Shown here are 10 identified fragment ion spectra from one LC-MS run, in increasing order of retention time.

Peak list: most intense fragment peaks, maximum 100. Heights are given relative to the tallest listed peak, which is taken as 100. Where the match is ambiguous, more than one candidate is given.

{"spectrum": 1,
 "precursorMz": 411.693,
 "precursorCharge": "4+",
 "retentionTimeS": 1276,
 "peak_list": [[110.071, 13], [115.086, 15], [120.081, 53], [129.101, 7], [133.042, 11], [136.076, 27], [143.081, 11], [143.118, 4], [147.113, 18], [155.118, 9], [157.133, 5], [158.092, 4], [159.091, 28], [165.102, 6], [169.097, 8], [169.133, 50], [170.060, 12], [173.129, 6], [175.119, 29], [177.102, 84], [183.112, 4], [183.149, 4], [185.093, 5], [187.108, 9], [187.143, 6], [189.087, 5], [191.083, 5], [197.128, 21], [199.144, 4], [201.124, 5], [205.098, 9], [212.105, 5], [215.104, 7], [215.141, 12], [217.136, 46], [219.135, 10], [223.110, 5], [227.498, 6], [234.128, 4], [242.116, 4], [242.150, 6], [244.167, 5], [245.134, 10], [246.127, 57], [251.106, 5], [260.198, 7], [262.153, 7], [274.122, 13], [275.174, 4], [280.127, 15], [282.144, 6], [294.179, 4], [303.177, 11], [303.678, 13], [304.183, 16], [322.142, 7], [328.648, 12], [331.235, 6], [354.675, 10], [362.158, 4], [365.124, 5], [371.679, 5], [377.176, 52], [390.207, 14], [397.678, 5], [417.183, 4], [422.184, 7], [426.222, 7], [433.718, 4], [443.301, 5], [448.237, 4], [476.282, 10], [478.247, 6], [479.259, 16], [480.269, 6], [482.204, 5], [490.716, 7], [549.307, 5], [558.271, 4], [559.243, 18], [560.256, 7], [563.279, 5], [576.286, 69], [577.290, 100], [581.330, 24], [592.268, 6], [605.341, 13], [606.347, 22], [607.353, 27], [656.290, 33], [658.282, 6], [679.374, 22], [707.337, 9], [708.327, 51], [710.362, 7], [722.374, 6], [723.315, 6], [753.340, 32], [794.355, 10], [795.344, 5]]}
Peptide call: AGSTALYWAC[Carbamidomethyl]HGGHR (strong)
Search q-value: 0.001 | Species: Bos taurus | Residues the ladder does not order: A1-Y7, G12-H14
What each peak is:
imm. H: 110.071
imm. C(cam): 133.042
imm. Y: 136.076
y1-NH3: 158.092
imm. W: 159.091
y1: 175.119
y4-NH3++: 205.098
y5++: 282.144
y6++: 362.158
y7++: 397.678
y4: 426.222
y8-NH3++: 482.204
y8++: 490.716
y5: 563.279
y6: 723.315
y7: 794.355

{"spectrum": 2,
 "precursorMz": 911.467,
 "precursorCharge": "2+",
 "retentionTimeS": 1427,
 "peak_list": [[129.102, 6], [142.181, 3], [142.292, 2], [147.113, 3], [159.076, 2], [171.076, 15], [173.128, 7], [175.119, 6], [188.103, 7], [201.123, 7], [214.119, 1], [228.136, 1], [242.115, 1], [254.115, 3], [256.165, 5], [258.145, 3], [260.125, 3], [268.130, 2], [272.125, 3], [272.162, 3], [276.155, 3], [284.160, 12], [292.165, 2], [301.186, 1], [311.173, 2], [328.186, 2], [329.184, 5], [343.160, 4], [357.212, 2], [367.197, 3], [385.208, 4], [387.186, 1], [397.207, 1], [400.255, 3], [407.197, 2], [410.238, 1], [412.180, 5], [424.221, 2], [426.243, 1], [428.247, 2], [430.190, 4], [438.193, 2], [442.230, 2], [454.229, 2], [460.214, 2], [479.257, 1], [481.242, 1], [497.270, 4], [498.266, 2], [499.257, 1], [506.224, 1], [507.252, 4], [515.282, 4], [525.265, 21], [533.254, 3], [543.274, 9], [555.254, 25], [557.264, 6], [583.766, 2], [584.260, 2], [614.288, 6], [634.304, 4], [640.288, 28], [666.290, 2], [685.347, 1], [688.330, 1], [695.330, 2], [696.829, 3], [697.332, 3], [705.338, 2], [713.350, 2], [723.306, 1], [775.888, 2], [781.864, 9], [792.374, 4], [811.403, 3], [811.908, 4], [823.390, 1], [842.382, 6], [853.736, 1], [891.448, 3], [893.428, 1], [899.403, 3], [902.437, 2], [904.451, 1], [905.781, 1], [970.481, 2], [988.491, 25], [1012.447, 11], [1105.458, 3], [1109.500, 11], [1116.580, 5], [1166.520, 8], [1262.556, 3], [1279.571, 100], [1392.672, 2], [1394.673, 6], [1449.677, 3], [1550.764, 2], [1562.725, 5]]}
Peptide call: SLAGVDYKPVSATGAEEK (very strong)
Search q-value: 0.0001 | Species: Bos taurus | Residues the ladder does not order: S1-L2, G14-E16
What each peak is:
y1-H2O: 129.102
y1: 147.113
a2: 173.128
b2: 201.123
y2-H2O: 258.145
internal SAT: 260.125
internal GVD: 272.125
b3: 272.162
y2: 276.155
internal PVS: 284.160
a4: 301.186
b4-H2O: 311.173
b4: 329.184
internal AGVD: 343.160
y3-H2O: 387.186
a5: 400.255
b5-H2O: 410.238
b5: 428.247
a6: 515.282
b6-H2O: 525.265
y5: 533.254
b6: 543.274
y6: 634.304
b7-H2O: 688.330
y7: 705.338
y15++: 775.888
y8: 792.374
y16++: 811.403
y16++ M+1: 811.908
y9: 891.448
y10-H2O: 970.481
y10: 988.491
y11: 1116.580
y13: 1394.673
y15: 1550.764

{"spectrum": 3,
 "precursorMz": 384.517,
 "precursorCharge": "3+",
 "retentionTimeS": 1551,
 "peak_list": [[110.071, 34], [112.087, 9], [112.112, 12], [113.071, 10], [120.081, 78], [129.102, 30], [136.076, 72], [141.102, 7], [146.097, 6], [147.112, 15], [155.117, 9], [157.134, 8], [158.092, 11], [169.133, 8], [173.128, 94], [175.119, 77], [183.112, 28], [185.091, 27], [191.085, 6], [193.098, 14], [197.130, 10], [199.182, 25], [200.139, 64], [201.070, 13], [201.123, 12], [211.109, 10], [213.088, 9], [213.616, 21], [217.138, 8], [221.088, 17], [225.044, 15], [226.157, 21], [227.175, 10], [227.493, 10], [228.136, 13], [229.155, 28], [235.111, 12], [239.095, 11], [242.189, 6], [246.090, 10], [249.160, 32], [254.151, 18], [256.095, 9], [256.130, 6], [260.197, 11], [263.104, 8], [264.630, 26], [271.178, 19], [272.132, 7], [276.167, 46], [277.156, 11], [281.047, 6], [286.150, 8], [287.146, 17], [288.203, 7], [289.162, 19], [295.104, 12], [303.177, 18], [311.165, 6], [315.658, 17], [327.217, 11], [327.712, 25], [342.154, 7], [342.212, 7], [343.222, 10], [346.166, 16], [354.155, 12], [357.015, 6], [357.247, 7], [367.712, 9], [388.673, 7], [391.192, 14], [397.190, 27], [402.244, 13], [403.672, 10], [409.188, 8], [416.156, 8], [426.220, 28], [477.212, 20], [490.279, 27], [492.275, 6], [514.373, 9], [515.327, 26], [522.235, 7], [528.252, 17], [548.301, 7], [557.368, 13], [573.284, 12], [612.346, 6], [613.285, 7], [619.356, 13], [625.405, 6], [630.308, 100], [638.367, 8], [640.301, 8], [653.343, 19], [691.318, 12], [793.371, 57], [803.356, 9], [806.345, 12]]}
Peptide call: MNLYGFHNR (very strong)
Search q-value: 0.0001 | Species: Bos taurus | Residues the ladder does not order: M1-N2
What each peak is:
imm. H: 110.071
imm. R-NH3: 112.087
imm. F: 120.081
imm. Y: 136.076
y1-NH3: 158.092
y1: 175.119
y3++: 213.616
b2: 246.090
y2-NH3: 272.132
y4++: 287.146
y2: 289.162
y5++: 315.658
internal GFH: 342.154
y6-NH3++: 388.673
y6++: 397.190
y3: 426.220
b4: 522.235
y4: 573.284
y5-NH3: 613.285
y5: 630.308
y6: 793.371

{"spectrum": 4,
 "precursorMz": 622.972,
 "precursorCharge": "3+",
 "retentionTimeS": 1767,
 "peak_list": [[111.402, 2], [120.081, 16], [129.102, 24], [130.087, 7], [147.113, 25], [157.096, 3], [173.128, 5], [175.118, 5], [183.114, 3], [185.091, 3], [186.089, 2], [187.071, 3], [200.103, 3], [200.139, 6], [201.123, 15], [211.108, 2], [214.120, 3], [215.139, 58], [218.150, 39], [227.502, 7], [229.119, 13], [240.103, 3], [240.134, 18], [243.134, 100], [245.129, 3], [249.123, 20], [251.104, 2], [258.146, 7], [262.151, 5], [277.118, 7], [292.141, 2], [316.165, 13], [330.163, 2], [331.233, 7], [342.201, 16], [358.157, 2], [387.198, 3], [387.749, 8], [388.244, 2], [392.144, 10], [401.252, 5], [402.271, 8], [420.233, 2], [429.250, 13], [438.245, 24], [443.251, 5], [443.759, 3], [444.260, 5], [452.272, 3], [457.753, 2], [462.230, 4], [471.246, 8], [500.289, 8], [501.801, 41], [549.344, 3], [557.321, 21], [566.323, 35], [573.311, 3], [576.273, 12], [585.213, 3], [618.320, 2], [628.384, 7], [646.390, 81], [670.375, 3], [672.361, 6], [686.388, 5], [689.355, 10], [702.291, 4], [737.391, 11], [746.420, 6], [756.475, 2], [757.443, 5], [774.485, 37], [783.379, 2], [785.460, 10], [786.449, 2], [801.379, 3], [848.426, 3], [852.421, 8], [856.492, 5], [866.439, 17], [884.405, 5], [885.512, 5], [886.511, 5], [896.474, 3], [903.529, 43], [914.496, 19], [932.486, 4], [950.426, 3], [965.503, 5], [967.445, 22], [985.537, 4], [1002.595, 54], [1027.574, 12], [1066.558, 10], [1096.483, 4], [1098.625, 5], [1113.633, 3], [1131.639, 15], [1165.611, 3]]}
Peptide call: VGGEETEVTVEGLEPGHK (strong)
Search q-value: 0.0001 | Residues the ladder does not order: V1-G2, E4-E7, G12-E14, P15-H17
What each peak is:
a2: 129.102
y1-NH3: 130.087
y1: 147.113
b2: 157.096
b3: 214.120
y4-H2O: 420.233
y4: 438.245
y13-H2O++: 689.355
b7: 702.291
y7: 737.391
y8-H2O: 848.426
y8: 866.439
b9-H2O: 884.405
y9: 965.503
y10: 1066.558
y11: 1165.611
Probable second peptide in the scan: IEVEKPFAIAK (2+, m/z 622.86): y2 218.150, b2 243.134, y3 331.233, b3 342.201, y4 402.271, b4 471.246, y6 646.390, y7 774.485, y8 903.529, b8 914.496, y9 1002.595, b9 1027.574, b10 1098.625, y10 1131.639

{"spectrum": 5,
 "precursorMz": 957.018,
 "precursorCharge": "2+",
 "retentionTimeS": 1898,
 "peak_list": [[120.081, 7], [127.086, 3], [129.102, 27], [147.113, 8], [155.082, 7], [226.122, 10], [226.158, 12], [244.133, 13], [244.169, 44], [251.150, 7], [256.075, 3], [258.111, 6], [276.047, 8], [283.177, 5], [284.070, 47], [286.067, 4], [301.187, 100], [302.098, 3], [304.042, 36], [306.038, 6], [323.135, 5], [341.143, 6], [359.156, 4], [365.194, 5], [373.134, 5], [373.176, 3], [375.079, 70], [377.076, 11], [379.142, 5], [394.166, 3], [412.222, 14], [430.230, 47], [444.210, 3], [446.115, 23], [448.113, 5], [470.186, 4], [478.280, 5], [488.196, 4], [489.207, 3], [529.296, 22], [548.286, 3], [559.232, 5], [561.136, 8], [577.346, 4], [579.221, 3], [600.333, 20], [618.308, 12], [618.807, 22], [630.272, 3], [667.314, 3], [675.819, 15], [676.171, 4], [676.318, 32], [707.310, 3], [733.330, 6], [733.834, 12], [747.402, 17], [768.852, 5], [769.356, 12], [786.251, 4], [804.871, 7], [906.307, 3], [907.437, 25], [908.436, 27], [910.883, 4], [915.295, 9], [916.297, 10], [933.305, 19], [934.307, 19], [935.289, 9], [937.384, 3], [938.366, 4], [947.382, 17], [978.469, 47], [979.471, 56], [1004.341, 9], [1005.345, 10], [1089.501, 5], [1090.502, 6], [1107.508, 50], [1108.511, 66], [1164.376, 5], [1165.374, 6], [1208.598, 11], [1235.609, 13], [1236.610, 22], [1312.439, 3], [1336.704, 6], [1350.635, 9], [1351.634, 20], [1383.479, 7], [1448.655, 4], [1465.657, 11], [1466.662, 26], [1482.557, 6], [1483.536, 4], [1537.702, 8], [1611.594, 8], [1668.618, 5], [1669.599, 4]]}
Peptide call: LHNLVKPSVDYVC[Carbamidomethyl]QLK (strong)
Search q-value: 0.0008 | Species: Bos taurus | Residues the ladder does not order: L1-H2, P7-V12, C13-L15
What each peak is:
y1-H2O: 129.102
y1: 147.113
b2: 251.150
b3: 365.194
b4: 478.280
y4: 548.286
b5: 577.346
y7-H2O: 907.437
y7-H2O M+1: 908.436
y10: 1208.598
y11: 1336.704

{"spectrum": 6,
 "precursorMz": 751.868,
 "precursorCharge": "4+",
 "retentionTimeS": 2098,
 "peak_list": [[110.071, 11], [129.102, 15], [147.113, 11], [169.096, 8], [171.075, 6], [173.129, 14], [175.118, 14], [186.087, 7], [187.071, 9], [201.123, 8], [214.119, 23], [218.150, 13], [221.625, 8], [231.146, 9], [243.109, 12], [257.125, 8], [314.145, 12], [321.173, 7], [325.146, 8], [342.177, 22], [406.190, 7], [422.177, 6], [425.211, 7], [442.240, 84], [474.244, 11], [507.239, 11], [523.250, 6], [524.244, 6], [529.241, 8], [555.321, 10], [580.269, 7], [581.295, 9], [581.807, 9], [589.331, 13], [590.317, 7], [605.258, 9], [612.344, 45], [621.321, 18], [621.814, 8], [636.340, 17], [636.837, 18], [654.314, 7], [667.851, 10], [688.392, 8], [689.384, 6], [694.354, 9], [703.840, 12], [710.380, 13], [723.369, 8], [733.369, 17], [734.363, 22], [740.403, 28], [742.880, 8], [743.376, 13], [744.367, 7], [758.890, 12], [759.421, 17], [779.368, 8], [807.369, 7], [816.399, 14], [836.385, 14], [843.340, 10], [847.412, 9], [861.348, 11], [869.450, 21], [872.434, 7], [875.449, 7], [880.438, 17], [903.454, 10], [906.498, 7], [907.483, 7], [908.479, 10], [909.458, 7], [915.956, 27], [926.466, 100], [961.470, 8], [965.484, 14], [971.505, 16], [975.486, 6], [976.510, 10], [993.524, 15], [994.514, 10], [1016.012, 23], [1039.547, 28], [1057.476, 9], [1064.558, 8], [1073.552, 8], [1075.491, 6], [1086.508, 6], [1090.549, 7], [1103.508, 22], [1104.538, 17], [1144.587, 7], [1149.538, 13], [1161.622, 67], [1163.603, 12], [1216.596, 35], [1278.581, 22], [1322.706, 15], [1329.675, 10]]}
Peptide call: DDKGTEQSITVAQDEGIRPNTTMEGLAK (strong)
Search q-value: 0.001 | Species: Bos taurus | Residues the ladder does not order: K3-S8, E15-L26
What each peak is:
y1-H2O: 129.102
y1: 147.113
b3-H2O++: 171.075
y2-NH3: 201.123
y2: 218.150
b8-H2O++: 422.177
b10-H2O++: 529.241
y26++++: 694.354
y14++: 758.890
y15++: 816.399
b8-H2O: 843.340
b8: 861.348
y16++: 880.438
y17++: 915.956
y18++: 965.484
y19++: 1016.012
b10-H2O: 1057.476
b10: 1075.491

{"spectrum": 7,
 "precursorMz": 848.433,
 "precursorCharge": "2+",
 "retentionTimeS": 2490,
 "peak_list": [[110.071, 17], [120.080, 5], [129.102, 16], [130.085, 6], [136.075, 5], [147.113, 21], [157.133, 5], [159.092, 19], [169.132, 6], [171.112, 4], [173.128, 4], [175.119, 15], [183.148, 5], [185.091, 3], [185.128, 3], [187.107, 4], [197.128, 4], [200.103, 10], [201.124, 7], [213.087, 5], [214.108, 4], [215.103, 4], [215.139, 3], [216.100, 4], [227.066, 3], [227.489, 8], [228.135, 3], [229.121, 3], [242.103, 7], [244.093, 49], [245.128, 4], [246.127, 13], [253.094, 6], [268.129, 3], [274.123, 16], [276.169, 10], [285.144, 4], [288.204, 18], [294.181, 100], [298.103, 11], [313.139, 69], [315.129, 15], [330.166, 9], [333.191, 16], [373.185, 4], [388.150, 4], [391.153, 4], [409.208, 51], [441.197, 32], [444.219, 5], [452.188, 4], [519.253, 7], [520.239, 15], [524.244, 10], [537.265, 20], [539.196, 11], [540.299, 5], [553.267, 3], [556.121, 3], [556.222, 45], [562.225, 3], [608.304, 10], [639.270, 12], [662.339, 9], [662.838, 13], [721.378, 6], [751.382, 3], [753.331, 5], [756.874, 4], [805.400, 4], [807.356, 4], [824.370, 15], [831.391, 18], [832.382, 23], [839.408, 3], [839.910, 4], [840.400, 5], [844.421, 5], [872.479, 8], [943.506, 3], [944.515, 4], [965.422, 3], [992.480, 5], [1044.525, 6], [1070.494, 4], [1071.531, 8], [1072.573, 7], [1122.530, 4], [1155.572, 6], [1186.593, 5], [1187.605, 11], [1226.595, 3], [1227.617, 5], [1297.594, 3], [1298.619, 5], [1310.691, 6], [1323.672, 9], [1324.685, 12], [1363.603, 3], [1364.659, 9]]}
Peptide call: C[Carbamidomethyl]LVHDGAAPISLEWK (very strong)
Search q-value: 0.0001 | Species: Bos taurus | Residues the ladder does not order: C1-L2, D5-A7, P9-I10, S11-E13
What each peak is:
imm. H: 110.071
y1-H2O: 129.102
y1-NH3: 130.085
y1: 147.113
imm. W: 159.092
a2: 246.127
b2: 274.123
y2: 333.191
b3: 373.185
y3-H2O: 444.219
y5: 662.339
b7: 753.331
b8: 824.370
parent-H2O++: 839.408
parent-NH3++: 839.910
y7: 872.479
y8: 943.506
y11: 1186.593
y12: 1323.672
y12 M+1: 1324.685

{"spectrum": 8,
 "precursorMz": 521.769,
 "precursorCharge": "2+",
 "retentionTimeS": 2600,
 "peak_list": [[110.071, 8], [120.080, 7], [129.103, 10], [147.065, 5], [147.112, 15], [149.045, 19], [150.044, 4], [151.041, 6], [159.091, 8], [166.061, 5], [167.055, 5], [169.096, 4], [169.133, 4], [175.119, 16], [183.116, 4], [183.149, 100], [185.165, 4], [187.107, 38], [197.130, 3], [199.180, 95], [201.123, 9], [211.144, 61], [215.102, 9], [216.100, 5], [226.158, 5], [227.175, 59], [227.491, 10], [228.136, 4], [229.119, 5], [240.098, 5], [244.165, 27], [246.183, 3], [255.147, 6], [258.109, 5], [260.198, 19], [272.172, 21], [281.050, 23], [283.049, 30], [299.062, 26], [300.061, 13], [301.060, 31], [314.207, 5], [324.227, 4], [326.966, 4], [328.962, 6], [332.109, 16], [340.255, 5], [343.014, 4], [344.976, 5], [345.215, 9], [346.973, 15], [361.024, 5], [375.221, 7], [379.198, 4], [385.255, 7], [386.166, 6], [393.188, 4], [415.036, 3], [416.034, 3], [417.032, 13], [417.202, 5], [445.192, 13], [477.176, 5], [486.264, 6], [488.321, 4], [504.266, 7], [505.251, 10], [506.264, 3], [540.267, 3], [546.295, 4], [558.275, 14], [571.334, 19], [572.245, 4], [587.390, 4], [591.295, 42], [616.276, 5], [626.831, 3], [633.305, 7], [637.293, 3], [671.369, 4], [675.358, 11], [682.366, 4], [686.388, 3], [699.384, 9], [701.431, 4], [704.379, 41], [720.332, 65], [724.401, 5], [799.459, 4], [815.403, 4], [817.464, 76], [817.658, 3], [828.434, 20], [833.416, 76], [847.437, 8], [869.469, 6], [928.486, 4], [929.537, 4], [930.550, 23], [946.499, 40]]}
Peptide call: DVEQWLPR (strong)
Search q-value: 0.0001 | Species: Bos taurus | Residues the ladder does not order: D1-V2, E3-Q4
What each peak is:
imm. W: 159.091
y1: 175.119
a2: 187.107
b2: 215.102
y2-NH3: 255.147
y2: 272.172
y3: 385.255
y4: 571.334
y5-NH3: 682.366
y6: 828.434
Probable second peptide in the scan: ILLISEDLK (2+, m/z 522.32): y1 147.112, b2 227.175, y2 260.198, y3 375.221, y4 504.266, y5 591.295, y6 704.379, y7 817.464, y8 930.550

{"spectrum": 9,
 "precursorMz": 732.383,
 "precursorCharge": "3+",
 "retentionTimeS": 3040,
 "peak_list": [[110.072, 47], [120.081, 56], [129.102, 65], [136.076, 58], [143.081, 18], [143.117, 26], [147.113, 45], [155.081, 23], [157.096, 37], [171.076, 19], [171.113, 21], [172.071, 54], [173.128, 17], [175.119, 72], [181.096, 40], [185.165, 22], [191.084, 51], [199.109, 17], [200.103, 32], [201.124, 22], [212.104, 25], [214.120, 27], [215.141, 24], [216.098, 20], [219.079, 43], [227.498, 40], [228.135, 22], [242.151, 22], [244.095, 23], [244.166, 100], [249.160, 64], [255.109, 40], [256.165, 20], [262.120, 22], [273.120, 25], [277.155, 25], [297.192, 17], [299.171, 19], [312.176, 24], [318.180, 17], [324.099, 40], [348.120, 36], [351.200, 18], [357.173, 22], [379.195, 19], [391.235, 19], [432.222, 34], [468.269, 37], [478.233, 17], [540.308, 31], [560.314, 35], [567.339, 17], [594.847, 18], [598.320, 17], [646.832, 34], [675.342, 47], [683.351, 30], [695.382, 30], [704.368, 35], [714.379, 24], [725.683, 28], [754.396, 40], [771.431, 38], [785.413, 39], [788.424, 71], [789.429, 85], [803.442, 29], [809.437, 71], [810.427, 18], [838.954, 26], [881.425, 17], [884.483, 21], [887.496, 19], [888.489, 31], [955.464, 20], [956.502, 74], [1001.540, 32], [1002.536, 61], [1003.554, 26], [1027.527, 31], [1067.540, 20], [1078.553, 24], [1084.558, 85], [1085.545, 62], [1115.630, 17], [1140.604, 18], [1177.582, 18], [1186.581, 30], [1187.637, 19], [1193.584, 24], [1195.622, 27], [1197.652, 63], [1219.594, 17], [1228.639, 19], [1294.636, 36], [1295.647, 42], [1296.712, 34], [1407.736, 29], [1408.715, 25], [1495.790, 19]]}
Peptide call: GNTADQIAQVLQFNQVGVHR (very strong)
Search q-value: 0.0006 | Species: Bos taurus | Residues the ladder does not order: G1-N2, A4-I7, A8-Q9, G17-V18
What each peak is:
imm. H: 110.072
imm. F: 120.081
b2: 172.071
y1: 175.119
b3-H2O: 255.109
internal VGV: 256.165
b3: 273.120
internal AQV: 299.171
y2: 312.176
internal DQI: 357.173
y4: 468.269
y5: 567.339
y6: 695.382
y12-NH3++: 704.368
y7: 809.437
b9-H2O: 881.425
y8: 956.502
y9-NH3: 1067.540
y9: 1084.558
y10: 1197.652
y11: 1296.712
y12-NH3: 1407.736
y13: 1495.790

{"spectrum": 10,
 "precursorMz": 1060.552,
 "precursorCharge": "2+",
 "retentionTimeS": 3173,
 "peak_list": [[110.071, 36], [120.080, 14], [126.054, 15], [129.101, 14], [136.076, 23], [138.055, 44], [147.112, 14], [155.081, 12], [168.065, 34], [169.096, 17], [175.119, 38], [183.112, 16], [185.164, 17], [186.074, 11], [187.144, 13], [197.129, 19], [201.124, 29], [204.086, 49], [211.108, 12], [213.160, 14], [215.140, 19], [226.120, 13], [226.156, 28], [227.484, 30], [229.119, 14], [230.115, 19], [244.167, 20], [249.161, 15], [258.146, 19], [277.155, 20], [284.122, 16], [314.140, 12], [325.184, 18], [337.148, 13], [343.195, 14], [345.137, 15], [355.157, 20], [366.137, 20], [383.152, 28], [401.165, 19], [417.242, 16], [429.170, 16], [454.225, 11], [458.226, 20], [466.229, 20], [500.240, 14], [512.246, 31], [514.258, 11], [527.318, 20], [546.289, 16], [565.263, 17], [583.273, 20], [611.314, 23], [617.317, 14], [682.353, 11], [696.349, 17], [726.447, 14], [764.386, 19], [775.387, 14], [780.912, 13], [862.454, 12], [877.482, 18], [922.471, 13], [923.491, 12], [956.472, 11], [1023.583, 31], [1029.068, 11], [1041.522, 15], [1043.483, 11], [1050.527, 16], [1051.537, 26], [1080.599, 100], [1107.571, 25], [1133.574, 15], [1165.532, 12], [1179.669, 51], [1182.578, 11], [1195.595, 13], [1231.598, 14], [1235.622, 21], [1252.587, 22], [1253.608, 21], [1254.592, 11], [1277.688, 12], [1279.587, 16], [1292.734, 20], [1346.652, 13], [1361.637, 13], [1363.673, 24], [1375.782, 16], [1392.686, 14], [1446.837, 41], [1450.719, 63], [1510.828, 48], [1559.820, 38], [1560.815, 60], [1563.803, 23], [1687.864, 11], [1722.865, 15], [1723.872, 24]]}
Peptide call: VLSEQLSQQTELFAEIER (very strong)
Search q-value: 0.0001 | Species: Bos taurus | Residues the ladder does not order: V1-L2, S3-Q5, T10-E11, I16-E17
What each peak is:
imm. F: 120.080
y1: 175.119
a2: 185.164
b2: 213.160
y3: 417.242
y4: 546.289
y5: 617.317
y11++: 682.353
y6: 764.386
y7: 877.482
parent-H2O++: 1051.537
y9: 1107.571
y10: 1235.622
y11-NH3: 1346.652
y11: 1363.673
y12: 1450.719
y13: 1563.803

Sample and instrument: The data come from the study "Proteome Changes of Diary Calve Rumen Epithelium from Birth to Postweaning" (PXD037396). The sample was sourced from Bos taurus. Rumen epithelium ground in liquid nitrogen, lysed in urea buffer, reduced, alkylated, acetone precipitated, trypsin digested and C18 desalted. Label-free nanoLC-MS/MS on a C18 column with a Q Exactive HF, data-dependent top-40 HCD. Recorded for this sample: strain: Holstein; material: rumen epithelium. The digest was prepared with trypsin. The spectra come from Q Exactive HF, and fragmentation was by HCD.